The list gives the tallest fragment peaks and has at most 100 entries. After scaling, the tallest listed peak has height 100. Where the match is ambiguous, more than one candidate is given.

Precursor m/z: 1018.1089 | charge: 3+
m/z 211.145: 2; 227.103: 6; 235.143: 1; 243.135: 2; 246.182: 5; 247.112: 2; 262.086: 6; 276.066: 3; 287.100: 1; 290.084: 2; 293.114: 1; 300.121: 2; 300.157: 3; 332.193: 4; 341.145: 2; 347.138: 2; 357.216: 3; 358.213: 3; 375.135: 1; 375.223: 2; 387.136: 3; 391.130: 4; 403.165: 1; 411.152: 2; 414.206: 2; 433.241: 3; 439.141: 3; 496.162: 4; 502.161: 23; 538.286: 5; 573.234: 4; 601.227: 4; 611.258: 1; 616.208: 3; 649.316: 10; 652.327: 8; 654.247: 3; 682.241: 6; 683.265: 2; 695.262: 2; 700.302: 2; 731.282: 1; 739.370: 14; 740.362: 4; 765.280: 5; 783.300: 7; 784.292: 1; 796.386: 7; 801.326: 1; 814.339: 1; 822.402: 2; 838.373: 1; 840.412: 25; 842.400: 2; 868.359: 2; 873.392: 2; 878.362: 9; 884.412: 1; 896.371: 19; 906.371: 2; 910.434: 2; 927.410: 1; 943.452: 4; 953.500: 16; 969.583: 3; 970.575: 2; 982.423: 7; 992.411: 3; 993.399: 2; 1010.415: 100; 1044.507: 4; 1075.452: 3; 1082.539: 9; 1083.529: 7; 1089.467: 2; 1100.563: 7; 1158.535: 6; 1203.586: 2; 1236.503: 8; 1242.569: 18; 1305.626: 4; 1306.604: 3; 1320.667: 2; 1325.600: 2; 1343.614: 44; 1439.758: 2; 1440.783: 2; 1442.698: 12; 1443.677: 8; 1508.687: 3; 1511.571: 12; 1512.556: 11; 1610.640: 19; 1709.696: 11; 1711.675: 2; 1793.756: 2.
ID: C[+39.9949]ASHGWTLNPEC[+57.0215]DVVTC[+57.0215]ELTSNYEVK
Reliability: 60%
Also possible: other, probability 40%
Measured neutral mass: 3051.305 Da
Matched peaks:
* 246.182 = y2
* 375.223 = y3
* 538.286 = y4
* 652.327 = y5
* 739.370 = y6
* 840.412 = y7
* 953.500 = y8
* 1082.539 = y9
* 1242.569 = y10
* 1343.614 = y11
* 1442.698 = y12
* 439.141 = b4
* 496.162 = b5
* 682.241 = b6
* 783.300 = b7
* 896.371 = b8
* 1010.415 = b9
* 1236.503 = b11
* 1511.571 = b13
* 1610.640 = b14
* 1709.696 = b15
* 357.216 = y3-H2O
* 822.402 = y7-H2O
* 1325.600 = y11-H2O
* 765.280 = b7-H2O
* 878.362 = b8-H2O
* 992.411 = b9-H2O
* 993.399 = b9-NH3
* 1089.467 = b10-H2O
* 1793.756 = b16-NH3
* 654.247 = a6
* 982.423 = a9
* 227.103 = int(PE)
* 243.135 = int(EL)
* 262.086 = int(TC[+57.0215])
* 276.066 = int(C[+57.0215]D)
* 290.084 = int(EC[+57.0215])
* 293.114 = int(YE)
* 341.145 = int(NPE)
* 375.135 = int(C[+57.0215]DV)
* 387.136 = int(PEC[+57.0215])
* 391.130 = int(TC[+57.0215]E)
* 403.165 = int(C[+57.0215]EL)
* 502.161 = int(PEC[+57.0215]D)
* 601.227 = int(PEC[+57.0215]DV)
* 700.302 = int(PEC[+57.0215]DVV)

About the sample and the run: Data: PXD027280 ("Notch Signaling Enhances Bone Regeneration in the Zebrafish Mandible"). The biological source of the sample is Danio rerio. Experimental condition: material: regenerating mandible tissue. The proteins had been digested by trypsin. The spectra were recorded on Q Exactive HF. Where isotope peaks gave a fragment's charge, it was converted to its singly charged m/z.